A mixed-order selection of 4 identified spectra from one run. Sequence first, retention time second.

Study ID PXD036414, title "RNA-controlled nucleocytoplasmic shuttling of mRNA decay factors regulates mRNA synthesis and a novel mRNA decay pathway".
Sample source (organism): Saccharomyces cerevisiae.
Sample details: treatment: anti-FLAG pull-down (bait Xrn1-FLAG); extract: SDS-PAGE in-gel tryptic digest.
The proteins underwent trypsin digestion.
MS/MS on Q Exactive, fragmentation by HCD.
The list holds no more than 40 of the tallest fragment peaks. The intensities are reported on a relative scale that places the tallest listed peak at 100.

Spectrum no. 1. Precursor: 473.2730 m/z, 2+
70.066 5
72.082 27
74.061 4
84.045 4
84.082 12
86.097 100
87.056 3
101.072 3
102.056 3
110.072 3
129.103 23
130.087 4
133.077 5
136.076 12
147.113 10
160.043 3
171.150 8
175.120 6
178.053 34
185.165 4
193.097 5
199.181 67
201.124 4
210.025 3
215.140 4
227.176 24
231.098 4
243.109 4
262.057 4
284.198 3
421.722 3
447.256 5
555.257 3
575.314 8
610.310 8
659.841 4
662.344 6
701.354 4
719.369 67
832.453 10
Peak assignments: 72.082 [immonium V]; 84.082 [immonium K-NH3]; 86.097 [immonium L/I]; 129.103 [y1-H2O]; 130.087 [y1-NH3]; 147.113 [y1]; 199.181 [a2]; 227.176 [b2]; 243.109 [int GAGG]; 284.198 [b3]; 447.256 [y5]; 575.314 [y7]; 662.344 [y8]; 701.354 [y9-H2O]; 719.369 [y9]; 832.453 [y10]
Assignment: LLGSGAGGSVK (prob. 99%)
Retention time: 57.5 min

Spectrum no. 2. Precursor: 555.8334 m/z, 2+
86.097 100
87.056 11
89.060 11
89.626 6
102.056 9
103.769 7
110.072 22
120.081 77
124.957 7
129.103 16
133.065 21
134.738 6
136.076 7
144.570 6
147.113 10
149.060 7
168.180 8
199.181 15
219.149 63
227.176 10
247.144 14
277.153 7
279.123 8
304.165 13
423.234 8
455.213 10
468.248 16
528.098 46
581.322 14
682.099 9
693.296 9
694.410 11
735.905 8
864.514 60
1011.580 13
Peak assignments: 86.097 [immonium L/I]; 120.081 [immonium F]; 129.103 [y1-H2O]; 147.113 [y1]; 199.181 [int LI-CO]; 219.149 [a2]; 227.176 [int LI]; 247.144 [b2]; 277.153 [y2-NH3]; 304.165 [b3]; 468.248 [y4]; 581.322 [y5]; 694.410 [y6]; 864.514 [y8]; 1011.580 [y9]
Assignment: VFGLIISSFK (prob. 99%)
Retention time: 105.4 min

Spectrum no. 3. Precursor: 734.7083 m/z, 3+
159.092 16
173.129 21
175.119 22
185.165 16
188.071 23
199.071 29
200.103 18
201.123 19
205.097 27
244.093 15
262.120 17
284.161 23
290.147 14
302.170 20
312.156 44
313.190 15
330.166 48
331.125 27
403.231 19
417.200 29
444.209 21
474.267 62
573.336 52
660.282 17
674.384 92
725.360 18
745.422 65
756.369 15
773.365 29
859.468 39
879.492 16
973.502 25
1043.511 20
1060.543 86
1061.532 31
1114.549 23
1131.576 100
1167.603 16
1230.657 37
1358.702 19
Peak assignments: 173.129 [int SL-CO]; 175.119 [y1]; 199.071 [b2-H2O]; 200.103 [int AQ]; 201.123 [int SL]; 244.093 [int DQ]; 290.147 [y2]; 302.170 [a3]; 312.156 [b3-H2O]; 313.190 [int QLA]; 330.166 [b3]; 331.125 [int SDQ]; 403.231 [y3]; 417.200 [b4]; 444.209 [int LSDQ]; 474.267 [y4]; 573.336 [y5]; 660.282 [b6]; 674.384 [y6]; 745.422 [y7]; 773.365 [b7]; 859.468 [y8]; 973.502 [y9]; 1043.511 [y10-NH3]; 1060.543 [y10]; 1114.549 [y11-NH3]; 1131.576 [y11]; 1230.657 [y12]; 1358.702 [y13]
Assignment: [Acetyl]-SSLSDQLAQVASNNATVALDR (prob. 99%)
Retention time: 105.3 min

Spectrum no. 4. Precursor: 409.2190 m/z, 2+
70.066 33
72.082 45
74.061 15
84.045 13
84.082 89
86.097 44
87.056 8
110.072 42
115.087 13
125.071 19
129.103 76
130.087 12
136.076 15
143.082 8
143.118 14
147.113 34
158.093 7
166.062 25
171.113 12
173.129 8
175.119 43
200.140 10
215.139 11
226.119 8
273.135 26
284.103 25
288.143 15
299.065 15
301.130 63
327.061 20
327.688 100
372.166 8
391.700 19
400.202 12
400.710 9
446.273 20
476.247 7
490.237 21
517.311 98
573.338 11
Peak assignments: 72.082 [immonium V]; 74.061 [immonium T]; 110.072 [immonium H]; 115.087 [int AA-CO]; 136.076 [immonium Y]; 143.082 [int AA]; 158.093 [y1-NH3]; 175.119 [y1]; 273.135 [a2]; 301.130 [b2]; 327.688 [y6++]; 372.166 [b3]; 400.710 [precursor-NH3++]; 446.273 [y4]; 517.311 [y5]
Assignment: YHAATVR (prob. 98%)
Retention time: 44.9 min